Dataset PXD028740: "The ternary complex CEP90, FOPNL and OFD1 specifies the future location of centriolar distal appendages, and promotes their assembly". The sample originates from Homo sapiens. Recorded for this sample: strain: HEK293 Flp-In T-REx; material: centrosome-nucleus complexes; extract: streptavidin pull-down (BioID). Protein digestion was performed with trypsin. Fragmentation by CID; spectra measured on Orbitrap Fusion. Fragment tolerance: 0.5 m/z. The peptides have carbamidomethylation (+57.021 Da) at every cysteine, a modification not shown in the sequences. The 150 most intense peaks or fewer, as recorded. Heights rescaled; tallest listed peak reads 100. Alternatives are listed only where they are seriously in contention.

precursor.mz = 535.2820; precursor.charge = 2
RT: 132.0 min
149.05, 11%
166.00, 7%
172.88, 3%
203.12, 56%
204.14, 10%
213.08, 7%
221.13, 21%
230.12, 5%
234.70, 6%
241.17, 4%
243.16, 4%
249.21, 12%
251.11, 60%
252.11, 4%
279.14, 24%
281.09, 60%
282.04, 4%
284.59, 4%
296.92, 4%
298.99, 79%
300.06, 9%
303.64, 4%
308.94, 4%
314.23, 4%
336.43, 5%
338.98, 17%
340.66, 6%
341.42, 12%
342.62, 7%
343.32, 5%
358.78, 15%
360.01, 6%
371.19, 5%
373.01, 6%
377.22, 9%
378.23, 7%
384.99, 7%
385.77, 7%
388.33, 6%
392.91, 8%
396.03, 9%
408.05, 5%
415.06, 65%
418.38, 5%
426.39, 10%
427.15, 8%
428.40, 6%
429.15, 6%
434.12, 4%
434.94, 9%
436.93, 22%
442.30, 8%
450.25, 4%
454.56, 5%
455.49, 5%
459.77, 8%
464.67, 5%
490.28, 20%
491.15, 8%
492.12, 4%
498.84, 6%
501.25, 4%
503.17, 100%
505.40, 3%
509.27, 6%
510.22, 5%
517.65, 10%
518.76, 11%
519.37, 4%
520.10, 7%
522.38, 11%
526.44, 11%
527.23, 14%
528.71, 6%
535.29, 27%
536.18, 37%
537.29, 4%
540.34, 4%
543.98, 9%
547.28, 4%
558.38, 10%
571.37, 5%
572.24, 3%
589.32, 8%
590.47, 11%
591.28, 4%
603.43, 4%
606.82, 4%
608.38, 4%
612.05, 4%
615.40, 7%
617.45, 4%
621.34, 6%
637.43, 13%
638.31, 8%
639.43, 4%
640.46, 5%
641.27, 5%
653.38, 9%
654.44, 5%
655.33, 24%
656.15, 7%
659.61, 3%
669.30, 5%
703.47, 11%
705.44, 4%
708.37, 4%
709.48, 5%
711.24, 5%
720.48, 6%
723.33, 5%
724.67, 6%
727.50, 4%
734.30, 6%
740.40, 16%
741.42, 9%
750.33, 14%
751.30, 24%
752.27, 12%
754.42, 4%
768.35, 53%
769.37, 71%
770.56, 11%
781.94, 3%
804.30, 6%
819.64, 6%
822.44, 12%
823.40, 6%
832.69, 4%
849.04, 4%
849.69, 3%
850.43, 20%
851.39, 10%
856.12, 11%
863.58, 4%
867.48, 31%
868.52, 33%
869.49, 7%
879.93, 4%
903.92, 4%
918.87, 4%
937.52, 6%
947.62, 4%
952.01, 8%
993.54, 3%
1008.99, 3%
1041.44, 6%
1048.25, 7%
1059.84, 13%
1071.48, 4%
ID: DYFTQLVLA
How sure: very strong
Next best: none close
Calculated monoisotopic mass: 1068.5492 Da
Mass error: +0.3 ppm
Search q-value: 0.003
Protein's organism: Homo sapiens
Neutral mass: 1068.549 Da
Specificity: one end was not made by the enzyme
Labelled peaks: y2 = 203.12, a2 = 251.11, b2 = 279.14, b4-H2O = 509.27, prec-H2O++ = 526.44, b4 = 527.23, b5 = 655.33, b5 isotope = 656.15, a6 = 740.40, b6-H2O = 750.33, b6-NH3 = 751.30, b6-NH3 isotope = 752.27, b6 = 768.35, b7-NH3 = 850.43, b7-NH3 isotope = 851.39, b7 = 867.48, y8-NH3 = 937.52